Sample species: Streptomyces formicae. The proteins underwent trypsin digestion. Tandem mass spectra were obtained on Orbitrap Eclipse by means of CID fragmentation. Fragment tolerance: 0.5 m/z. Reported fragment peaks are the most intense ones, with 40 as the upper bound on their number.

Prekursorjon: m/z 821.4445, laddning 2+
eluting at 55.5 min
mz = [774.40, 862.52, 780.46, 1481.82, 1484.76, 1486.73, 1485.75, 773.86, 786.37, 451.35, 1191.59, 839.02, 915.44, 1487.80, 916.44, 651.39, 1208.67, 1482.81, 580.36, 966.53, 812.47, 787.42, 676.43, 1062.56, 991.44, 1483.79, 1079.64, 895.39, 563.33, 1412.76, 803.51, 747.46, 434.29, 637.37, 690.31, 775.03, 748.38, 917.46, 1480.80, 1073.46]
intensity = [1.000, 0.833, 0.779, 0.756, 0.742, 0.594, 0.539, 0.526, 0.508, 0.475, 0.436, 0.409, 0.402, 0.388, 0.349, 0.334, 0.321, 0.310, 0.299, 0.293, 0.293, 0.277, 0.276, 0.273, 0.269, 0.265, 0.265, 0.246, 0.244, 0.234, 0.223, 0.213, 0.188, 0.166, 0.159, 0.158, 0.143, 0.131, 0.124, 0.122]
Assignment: [+304.2071]-EELADEAEK[+304.2071]
Conf.: 99%
Chemical formula: C58[13C]14H118N12[15N]4O26
Precursor error: -0.6 ppm
Matched intensity: 41%
Backbone bonds with an ion: 8 of 8
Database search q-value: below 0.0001
Measured neutral mass: 1640.874 Da
Peaks accounted for: 434.29 [b1] | 451.35 [y1] | 563.33 [b2] | 580.36 [y2] | 651.39 [y3] | 676.43 [b3] | 747.46 [b4] | 780.46 [y4] | 812.47 [precursor-H2O++] | 862.52 [b5] | 895.39 [y5] | 966.53 [y6] | 991.44 [b6] | 1062.56 [b7] | 1079.64 [y7] | 1191.59 [b8] | 1208.67 [y8]